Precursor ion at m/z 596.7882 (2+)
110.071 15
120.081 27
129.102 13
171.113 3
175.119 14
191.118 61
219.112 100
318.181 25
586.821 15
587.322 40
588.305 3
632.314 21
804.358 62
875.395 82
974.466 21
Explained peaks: y1 +R 175.12; y5 632.31; y7 +GD 804.36; y8 +A 875.40; y9 +V 974.47; b2 +AF 219.11; b3 +V 318.18; a2 191.12; int VA 171.11; immonium F 120.08
Possible identities:
* AFVAGDSNQQR - near certain, 99%
Mods: none | Molecular formula: C49H77N17O18 | Calculated mass: 1191.5632 Da | Error: -1.2 ppm | Explained intensity: 83% | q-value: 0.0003 | Species: Pseudomonas putida | Measured neutral mass: 1191.562 Da | Stretches of unproven order: A1-F2, G5-D6, S7-Q10

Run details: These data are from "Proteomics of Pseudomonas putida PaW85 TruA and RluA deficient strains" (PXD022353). The sample analysed here came from Pseudomonas putida KT2440. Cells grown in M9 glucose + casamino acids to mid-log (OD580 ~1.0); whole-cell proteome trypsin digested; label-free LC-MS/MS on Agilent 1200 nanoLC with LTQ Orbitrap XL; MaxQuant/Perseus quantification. The sample: strain: PaW85 (KT2440 isogenic); material: whole cells; genotype: wild type; medium: M9 glucose + casamino acids; time: mid-log phase. For digestion, trypsin was used. The measurements were made on LTQ Orbitrap XL.